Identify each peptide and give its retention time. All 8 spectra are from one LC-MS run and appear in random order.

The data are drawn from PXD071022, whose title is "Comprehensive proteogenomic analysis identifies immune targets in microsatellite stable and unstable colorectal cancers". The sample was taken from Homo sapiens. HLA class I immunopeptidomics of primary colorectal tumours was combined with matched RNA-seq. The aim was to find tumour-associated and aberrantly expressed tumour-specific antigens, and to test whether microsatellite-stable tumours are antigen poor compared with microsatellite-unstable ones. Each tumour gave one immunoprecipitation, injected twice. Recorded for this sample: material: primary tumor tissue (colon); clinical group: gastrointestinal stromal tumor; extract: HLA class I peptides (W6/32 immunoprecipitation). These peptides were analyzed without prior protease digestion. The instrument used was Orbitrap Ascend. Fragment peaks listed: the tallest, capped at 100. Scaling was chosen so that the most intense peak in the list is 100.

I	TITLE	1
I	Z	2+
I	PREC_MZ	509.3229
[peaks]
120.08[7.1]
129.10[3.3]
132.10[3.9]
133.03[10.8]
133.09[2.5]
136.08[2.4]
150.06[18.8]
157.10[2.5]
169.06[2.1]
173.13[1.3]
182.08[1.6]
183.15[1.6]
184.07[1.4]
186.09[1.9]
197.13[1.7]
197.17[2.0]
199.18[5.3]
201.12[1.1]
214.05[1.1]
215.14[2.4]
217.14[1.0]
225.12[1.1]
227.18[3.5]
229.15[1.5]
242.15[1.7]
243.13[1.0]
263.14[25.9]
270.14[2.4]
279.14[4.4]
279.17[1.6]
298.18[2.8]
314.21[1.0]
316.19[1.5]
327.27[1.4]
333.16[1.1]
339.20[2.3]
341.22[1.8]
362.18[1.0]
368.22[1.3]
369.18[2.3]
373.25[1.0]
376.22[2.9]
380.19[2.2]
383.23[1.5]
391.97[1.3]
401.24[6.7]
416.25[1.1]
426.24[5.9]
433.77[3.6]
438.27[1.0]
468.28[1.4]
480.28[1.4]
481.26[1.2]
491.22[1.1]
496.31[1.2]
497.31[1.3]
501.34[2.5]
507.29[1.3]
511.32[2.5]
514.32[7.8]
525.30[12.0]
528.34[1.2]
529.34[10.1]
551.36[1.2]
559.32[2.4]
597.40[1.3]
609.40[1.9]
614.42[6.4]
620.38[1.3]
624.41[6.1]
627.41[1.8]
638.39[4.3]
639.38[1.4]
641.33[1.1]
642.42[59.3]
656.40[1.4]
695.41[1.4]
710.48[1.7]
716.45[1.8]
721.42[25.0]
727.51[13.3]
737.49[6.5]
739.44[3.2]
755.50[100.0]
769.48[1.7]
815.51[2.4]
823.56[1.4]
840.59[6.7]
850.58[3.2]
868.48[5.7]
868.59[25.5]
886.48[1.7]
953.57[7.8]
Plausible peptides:
- KLSSLIILM (99%)
Peak assignments: 755.50: b(7) | 642.42: b(6) | 263.14: y(2) | 868.59: b(8) | 150.06: y(1) | 727.51: a(7) | 529.34: b(5) | 401.24: int(LSSL) | 737.49: b(7)-H2O | 614.42: a(6) | 624.41: b(6)-H2O | 199.18: int(LI-CO) | 227.18: int(LI) | 850.58: b(8)-H2O | 376.22: y(3) | 511.32: b(5)-H2O | 501.34: a(5) | 173.13: int(LS-CO) | 416.25: b(4) | 201.12: int(LS) | 314.21: int(SLI)
tR = 111.9 min

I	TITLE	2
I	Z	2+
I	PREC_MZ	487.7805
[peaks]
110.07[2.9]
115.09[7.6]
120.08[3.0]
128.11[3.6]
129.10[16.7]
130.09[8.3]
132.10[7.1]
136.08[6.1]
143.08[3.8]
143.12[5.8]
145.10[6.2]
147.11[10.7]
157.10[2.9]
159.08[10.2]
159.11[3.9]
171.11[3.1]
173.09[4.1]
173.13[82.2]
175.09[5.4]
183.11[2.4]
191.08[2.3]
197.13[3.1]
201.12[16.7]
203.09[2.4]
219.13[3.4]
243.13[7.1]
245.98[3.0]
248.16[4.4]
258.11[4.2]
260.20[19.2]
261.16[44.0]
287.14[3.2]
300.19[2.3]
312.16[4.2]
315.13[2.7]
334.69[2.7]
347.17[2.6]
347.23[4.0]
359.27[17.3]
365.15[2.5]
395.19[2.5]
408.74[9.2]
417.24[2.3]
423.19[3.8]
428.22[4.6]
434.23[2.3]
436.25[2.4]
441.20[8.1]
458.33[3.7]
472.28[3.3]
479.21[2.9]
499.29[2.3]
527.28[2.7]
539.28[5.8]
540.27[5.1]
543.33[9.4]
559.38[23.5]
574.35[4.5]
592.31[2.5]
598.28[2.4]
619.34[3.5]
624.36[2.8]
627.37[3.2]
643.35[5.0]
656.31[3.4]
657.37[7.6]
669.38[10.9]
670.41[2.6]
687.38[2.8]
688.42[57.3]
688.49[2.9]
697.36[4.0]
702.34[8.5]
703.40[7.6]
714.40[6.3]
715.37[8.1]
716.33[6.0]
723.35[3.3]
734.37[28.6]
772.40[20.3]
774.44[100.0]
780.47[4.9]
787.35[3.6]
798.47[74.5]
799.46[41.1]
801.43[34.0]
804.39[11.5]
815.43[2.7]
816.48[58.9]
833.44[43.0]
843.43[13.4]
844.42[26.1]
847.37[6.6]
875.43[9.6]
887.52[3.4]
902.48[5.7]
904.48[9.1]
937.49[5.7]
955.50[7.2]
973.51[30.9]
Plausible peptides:
- SAQETVVLK (99%)
Peak assignments: 798.47: y(7)-H2O | 816.48: y(7) | 688.42: y(6) | 799.46: y(7)-NH3 | 559.38: y(5) | 260.20: y(2) | 359.27: y(3) | 129.10: y(1)-H2O | 147.11: y(1) | 159.08: b(2) | 408.74: y(7)++ | 130.09: y(1)-NH3 | 458.33: y(4) | 887.52: y(8) | 287.14: b(3) | 670.41: y(6)-H2O | 598.28: b(6)-H2O | 300.19: int(TVV)
Another precursor seems to contribute: AAVDRTTEL [z=2] - 132.10: y(1) | 143.08: b(2) | 619.34: y(5) | 715.37: b(7) | 734.37: y(6) | 833.44: y(7) | 844.42: b(8) | 904.48: y(8)
tR = 35.7 min

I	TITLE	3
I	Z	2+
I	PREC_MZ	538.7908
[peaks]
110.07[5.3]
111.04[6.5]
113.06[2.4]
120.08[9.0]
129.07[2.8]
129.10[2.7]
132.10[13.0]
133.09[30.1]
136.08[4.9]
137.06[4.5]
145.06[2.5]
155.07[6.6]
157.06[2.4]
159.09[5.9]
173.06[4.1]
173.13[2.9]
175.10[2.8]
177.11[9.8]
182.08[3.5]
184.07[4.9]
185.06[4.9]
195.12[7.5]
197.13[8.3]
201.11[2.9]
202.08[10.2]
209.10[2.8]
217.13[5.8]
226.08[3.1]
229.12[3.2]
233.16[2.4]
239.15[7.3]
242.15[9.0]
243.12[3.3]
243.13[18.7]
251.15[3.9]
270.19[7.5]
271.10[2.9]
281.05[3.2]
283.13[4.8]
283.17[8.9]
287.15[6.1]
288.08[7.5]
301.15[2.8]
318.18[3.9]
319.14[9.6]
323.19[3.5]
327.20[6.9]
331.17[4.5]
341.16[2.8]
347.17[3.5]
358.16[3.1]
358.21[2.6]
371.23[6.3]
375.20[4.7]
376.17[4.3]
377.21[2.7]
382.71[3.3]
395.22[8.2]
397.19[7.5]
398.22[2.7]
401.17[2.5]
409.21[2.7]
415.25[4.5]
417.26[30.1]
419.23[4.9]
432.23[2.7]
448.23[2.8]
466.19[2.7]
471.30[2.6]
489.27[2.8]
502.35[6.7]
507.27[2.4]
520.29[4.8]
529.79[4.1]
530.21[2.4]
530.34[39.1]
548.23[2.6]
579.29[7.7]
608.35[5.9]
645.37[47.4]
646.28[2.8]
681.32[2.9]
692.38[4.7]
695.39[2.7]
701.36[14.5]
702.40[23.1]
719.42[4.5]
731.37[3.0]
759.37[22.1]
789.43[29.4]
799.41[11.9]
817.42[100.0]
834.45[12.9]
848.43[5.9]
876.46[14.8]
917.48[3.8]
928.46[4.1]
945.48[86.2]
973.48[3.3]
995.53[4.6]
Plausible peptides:
- RLFLDGDQL (99%)
Peak assignments: 817.42: b(7) | 945.48: b(8) | 645.37: b(5) | 530.34: b(4) | 417.26: b(3) | 789.43: a(7) | 702.40: b(6) | 243.13: y(2)-NH3 | 132.10: y(1) | 799.41: b(7)-H2O | 120.08: imm. F | 242.15: y(2)-H2O | 288.08: int(DGD) | 270.19: b(2) | 502.35: a(4) | 928.46: b(8)-NH3 | 529.79: precursor-H2O++ | 173.06: int(DG) | 917.48: a(8) | 323.19: b(5)++ | 229.12: int(LD) | 358.16: y(3)-NH3 | 409.21: b(7)++ | 401.17: int(LDGD) | 145.06: int(DG-CO) | 530.21: y(5)-NH3
tR = 87.4 min

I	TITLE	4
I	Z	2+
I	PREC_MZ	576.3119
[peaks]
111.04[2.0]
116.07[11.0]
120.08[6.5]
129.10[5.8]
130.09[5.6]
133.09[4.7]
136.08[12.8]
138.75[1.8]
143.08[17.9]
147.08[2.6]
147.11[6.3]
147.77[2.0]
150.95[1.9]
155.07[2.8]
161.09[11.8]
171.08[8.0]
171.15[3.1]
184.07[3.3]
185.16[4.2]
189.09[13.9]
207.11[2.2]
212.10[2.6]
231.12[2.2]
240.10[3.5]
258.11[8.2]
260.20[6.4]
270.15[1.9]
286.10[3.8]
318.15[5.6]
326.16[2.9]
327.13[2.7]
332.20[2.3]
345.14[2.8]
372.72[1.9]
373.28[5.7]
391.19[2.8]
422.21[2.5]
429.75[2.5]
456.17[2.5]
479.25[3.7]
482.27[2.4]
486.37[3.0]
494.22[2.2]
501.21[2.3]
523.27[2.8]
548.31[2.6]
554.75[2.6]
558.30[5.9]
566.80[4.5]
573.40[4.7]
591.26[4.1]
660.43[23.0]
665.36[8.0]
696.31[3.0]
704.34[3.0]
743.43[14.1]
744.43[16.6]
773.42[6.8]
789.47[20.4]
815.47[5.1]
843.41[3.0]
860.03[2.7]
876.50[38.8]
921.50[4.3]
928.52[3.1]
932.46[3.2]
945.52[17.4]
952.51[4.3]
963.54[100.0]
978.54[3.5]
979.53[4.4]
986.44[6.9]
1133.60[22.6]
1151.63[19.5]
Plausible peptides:
- STSSESSLIIK (99%)
Peak assignments: 963.54: y(9) | 876.50: y(8) | 660.43: y(6) | 789.47: y(7) | 945.52: y(9)-H2O | 189.09: b(2) | 161.09: a(2) | 258.11: b(3)-H2O | 171.08: b(2)-H2O | 260.20: y(2) | 147.11: y(1) | 129.10: y(1)-H2O | 373.28: y(3) | 130.09: y(1)-NH3 | 573.40: y(5) | 486.37: y(4) | 345.14: b(4)-H2O | 429.75: y(8)-H2O++ | 482.27: y(9)++
tR = 49.5 min

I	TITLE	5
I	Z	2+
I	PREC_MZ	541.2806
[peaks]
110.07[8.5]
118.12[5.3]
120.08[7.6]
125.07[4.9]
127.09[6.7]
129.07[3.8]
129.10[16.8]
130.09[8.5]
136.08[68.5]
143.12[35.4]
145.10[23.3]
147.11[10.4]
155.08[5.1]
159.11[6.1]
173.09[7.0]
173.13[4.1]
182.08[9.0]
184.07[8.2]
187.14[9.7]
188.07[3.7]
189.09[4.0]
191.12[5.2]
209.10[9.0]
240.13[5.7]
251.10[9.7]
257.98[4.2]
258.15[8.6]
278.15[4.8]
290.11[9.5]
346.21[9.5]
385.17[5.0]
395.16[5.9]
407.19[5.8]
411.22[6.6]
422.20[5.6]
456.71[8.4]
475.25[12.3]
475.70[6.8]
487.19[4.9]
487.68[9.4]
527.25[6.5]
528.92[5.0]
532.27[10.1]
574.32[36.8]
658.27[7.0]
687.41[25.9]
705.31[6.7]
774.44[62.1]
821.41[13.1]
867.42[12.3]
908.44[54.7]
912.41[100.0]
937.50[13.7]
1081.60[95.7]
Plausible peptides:
- GSYSLVEAQK (99%)
Peak assignments: 136.08: imm. Y | 774.44: y(7) | 574.32: y(5) | 687.41: y(6) | 129.10: y(1)-H2O | 937.50: y(8) | 475.25: y(4) | 147.11: y(1) | 290.11: b(3)-H2O | 346.21: y(3) | 258.15: y(2)-NH3 | 130.09: y(1)-NH3 | 395.16: b(4)
tR = 42.8 min

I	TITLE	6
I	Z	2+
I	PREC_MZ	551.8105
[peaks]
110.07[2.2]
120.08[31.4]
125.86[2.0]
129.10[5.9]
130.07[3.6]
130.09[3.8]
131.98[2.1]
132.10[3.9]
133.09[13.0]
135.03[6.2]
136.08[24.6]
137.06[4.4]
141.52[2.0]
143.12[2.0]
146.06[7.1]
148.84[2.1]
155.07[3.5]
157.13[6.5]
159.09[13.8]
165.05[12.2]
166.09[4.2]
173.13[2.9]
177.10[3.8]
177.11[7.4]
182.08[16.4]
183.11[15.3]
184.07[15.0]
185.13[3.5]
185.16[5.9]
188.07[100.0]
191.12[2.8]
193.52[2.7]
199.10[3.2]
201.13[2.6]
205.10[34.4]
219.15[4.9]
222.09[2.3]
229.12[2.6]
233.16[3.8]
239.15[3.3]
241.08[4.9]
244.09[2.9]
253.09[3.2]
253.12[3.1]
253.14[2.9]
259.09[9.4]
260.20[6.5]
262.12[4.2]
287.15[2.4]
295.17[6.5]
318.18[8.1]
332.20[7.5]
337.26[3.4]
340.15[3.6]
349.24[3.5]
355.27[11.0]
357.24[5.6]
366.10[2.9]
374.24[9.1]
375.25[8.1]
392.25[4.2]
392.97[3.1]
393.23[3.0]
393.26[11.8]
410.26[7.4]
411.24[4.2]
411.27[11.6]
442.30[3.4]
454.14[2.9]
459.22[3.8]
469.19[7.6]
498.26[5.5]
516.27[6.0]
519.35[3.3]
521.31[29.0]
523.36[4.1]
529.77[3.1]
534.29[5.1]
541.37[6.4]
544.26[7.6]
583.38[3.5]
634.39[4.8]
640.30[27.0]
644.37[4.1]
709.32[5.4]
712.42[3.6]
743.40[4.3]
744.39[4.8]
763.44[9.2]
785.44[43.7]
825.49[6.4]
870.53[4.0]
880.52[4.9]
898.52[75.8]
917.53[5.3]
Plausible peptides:
- KLISVEDLW (99%)
Peak assignments: 898.52: b(8) | 785.44: b(7) | 205.10: y(1) | 159.09: imm. W | 355.27: b(3) | 318.18: y(2) | 541.37: b(5) | 880.52: b(8)-H2O | 523.36: b(5)-H2O | 870.53: a(8) | 442.30: b(4) | 337.26: b(3)-H2O
tR = 110.4 min

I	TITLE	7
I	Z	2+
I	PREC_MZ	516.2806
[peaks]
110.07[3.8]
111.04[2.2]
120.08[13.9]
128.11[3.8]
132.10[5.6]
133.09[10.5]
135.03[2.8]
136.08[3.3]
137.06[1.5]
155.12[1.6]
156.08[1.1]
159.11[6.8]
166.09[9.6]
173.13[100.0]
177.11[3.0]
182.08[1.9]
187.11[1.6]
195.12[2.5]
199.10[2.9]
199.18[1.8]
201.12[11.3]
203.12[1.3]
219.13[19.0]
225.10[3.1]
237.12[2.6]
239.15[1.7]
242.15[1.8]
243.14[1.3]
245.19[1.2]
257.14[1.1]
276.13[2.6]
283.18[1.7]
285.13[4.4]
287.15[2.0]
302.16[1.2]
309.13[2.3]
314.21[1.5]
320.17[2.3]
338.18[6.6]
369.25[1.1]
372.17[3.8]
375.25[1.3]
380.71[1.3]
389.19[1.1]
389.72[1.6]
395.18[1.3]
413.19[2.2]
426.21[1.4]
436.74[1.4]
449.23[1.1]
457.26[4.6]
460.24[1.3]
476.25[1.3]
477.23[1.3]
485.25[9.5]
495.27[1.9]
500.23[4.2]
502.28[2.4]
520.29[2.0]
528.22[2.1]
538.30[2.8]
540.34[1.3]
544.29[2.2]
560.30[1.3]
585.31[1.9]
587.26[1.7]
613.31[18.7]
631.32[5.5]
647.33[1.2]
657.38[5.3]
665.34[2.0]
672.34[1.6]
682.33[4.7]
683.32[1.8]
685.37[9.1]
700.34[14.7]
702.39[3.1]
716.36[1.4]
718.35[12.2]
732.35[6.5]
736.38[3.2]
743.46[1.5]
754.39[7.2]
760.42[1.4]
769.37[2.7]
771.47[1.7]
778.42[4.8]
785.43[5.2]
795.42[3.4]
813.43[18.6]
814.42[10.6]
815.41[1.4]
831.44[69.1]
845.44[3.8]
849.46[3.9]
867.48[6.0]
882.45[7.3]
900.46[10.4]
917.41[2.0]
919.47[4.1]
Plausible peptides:
- SILSHFQSL (99%)
Peak assignments: 173.13: a(2) | 831.44: y(7) | 219.13: y(2) | 613.31: y(5)-H2O | 813.43: b(7) | 700.34: y(6)-H2O | 120.08: imm. F | 718.35: y(6) | 201.12: b(2) | 900.46: b(8) | 485.25: int(LSHF) | 685.37: b(6) | 882.45: b(8)-H2O | 338.18: int(LSH) | 132.10: y(1) | 631.32: y(5) | 657.38: a(6) | 785.43: a(7) | 285.13: int(HF) | 500.23: int(SHFQ) | 110.07: imm. H | 372.17: int(SHF) | 795.42: b(7)-H2O | 225.10: int(SH) | 538.30: b(5) | 276.13: int(FQ) | 320.17: int(LSH-H2O) | 413.19: int(HFQ) | 520.29: b(5)-H2O | 314.21: b(3) | 476.25: y(4)-H2O | 477.23: y(4)-NH3 | 257.14: int(HF-CO)
tR = 95.3 min

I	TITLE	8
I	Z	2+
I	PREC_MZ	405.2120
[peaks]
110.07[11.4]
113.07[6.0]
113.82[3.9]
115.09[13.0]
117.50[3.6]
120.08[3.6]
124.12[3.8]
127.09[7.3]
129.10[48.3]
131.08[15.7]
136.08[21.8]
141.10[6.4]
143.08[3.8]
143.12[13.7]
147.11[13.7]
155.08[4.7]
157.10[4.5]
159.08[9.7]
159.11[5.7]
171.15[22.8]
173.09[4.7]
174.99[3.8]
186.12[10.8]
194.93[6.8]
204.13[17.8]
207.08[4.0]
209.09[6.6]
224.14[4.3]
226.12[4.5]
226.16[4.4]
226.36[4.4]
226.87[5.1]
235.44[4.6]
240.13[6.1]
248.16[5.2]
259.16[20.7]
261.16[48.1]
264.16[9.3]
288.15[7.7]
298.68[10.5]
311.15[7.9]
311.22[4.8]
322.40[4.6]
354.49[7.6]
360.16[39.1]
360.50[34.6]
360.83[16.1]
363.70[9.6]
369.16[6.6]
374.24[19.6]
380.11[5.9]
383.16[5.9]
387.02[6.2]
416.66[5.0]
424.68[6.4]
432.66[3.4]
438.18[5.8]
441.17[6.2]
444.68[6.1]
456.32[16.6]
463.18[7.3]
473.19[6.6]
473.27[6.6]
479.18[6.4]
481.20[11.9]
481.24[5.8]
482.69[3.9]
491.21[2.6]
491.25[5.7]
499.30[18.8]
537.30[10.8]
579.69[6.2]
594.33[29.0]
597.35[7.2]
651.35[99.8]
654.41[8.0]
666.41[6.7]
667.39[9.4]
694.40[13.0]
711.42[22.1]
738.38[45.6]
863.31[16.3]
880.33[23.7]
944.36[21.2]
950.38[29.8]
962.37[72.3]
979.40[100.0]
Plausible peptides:
- ASGGYIGGK (99%)
Peak assignments: 651.35: y(7) | 129.10: y(1)-H2O | 261.16: y(3) | 738.38: y(8) | 594.33: y(6) | 136.08: imm. Y | 374.24: y(4) | 204.13: y(2) | 131.08: a(2) | 147.11: y(1) | 186.12: y(2)-H2O | 537.30: y(5) | 159.08: b(2)
tR = 19.8 min